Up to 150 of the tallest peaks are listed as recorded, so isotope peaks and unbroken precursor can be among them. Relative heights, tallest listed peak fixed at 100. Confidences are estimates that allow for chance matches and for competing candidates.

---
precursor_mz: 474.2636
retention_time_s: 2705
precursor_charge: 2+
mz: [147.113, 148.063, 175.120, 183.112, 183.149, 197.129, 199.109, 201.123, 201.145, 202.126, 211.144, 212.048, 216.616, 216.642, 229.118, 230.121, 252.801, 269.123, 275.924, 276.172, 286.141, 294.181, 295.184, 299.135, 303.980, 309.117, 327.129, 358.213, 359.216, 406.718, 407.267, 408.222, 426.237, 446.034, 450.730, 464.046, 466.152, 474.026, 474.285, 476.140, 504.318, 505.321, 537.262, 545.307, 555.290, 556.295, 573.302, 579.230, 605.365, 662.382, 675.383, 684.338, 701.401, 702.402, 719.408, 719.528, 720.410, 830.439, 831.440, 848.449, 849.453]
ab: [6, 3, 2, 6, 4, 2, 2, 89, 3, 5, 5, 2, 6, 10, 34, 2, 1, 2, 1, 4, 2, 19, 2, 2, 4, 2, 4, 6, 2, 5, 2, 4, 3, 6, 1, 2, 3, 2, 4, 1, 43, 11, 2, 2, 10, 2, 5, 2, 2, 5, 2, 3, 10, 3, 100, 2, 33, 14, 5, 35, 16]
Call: VEGGTPLFK, almost certain, 99%
Modified residues: none; Formula: C44H70N10O13; Error: +0.3 ppm; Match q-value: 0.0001; Protein: Dihydrolipoyllysine-residue succinyltransferase component of 2-oxoglutarate dehydrogenase complex, mitochondrial (dlst, Q7ZVL3); Protein positions: 134-142; Species: Danio rerio; Order not fixed by the main ion series: none
Matched peaks: 147.113 y1, 294.181 y2, 407.267 y3, 504.318 y4, 605.365 y5, 662.382 y6, 719.408 y7, 848.449 y8, 229.118 b2, 286.141 b3, 276.172 y2-H2O, 701.401 y7-H2O, 830.439 y8-H2O, 201.123 a2, 183.149 internal-PL-CO, 199.109 internal-TP, 211.144 internal-PL, 358.213 internal-PLF, 202.126 a2 iso1, 230.121 b2 iso1, 295.184 y2 iso1, 359.216 internal-PLF iso1, 505.321 y4 iso1, 702.402 y7-H2O iso1, 720.410 y7 iso1, 831.440 y8-H2O iso1, 849.453 y8 iso1

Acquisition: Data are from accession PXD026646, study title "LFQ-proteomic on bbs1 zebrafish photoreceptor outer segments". Organism(s): Danio rerio. Study of the role of Bbs1/BBSome in zebrafish photoreceptor outer segment protein composition. Outer segments were mechanically isolated and sucrose-gradient enriched from adult (5 month) zygotic bbs1 mutants and wild-type sibling controls (4 pooled samples each) and analysed by label-free quantitative proteomics. Sample details: material: photoreceptor outer segments (retina); genotype: bbs1 knockout; time: adult, 5 months; extract: sucrose gradient enriched outer segments. Cleaved with trypsin. Instrument: Q Exactive HF, HCD.